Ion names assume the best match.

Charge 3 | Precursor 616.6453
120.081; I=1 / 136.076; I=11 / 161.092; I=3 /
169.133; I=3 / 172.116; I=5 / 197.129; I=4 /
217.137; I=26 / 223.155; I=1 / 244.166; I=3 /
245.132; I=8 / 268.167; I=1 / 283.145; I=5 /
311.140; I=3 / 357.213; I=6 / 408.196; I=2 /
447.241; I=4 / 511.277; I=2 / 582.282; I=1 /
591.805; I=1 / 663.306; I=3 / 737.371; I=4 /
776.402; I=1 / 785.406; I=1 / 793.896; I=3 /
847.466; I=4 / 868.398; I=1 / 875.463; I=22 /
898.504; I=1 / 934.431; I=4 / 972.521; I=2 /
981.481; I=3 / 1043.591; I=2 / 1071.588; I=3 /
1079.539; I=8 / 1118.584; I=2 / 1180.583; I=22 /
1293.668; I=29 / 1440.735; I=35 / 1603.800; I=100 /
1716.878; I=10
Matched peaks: imm. F 120.081; imm. Y 136.076; a2 217.137; b2 245.132; internal YF-CO 283.145; internal YF 311.140; b3 408.196; y8 2+ 447.241; y5 511.277; y11-NH3 2+ 582.282; y7 737.371; y14-NH3 2+ 793.896; y8-H2O 875.463; y10 1079.539; y11 1180.583; y12 1293.668; y13 1440.735; y14 1603.800; y15 1716.878
Shortlist: {"MIYFLTGERPEHAAGR": "99%"}
Modifications: none; Molecular formula: C82H126N24O23S; Theoretical neutral mass: 1846.9148 Da; Error: -0.4 ppm; Bond coverage: 9 of 15; From protein: ARF GTPase-activating protein GIT2 (LOC113504452, A0A7E5WQB4); Position in protein: 230-245; Organism: Trichoplusia ni; Observed mass: 1846.914 Da

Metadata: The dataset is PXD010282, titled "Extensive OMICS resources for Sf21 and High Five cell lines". Species listed for the study: Spodoptera frugiperda and Trichoplusia ni. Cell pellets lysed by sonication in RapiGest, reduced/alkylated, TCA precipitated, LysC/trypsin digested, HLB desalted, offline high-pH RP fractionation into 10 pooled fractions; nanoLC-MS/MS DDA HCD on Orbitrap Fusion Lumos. Sample conditions: strain: High Five; material: cells; extract: tryptic peptides, high pH reversed-phase prefractionated; method: MaxQuant Andromeda peak list, HCD FTMS. Cleavage enzyme: trypsin. Processing: isotope clusters collapsed and converted to charge 1; other peaks left as measured.